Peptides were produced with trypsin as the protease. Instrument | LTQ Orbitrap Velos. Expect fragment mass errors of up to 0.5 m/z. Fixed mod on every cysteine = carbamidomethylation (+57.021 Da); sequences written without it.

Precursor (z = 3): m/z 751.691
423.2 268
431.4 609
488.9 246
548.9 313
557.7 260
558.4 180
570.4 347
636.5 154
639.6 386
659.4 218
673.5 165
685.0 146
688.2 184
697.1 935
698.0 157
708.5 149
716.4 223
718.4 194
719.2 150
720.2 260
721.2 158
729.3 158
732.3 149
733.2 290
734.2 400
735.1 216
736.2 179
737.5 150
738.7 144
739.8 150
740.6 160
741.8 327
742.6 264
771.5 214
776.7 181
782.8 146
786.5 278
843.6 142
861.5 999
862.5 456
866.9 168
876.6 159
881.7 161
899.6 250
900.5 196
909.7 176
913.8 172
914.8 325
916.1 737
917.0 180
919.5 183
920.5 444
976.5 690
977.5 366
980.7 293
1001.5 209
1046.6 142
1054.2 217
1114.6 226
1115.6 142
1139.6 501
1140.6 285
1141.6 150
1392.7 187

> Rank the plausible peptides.
LYHEEEVTLYDPQNVEFK
Confidence: secure
Lower-ranked matches: none found

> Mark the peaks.
  423.2 y3
  636.5 y5
  861.5 y7
  431.4 y7²⁺
  976.5 y8
  488.9 y8²⁺
  1139.6 y9
  570.4 y9²⁺
  920.5 y15²⁺
  1001.5 b8
  1114.6 b9
  557.7 b9²⁺
  639.6 b10²⁺
  1392.7 b11
  697.1 b11²⁺
  866.9 b14²⁺
  916.1 b15²⁺
  980.7 b16²⁺
  1054.2 b17²⁺
  548.9 b9-H2O²⁺
  862.5 y7+i
  977.5 y8+i
  1115.6 b9+i
  1140.6 y9+i

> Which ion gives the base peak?
That peak, m/z 861.5, is y7: the last 7 residues (PQNVEFK), charge 1+.

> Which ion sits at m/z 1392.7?
The ion observed at m/z 1392.7 is b11. It represents the first 11 residues (LYHEEEVTLYD), charge 1+.

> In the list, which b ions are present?
b8, b9, b10, b11, b14, b15, b16 and b17.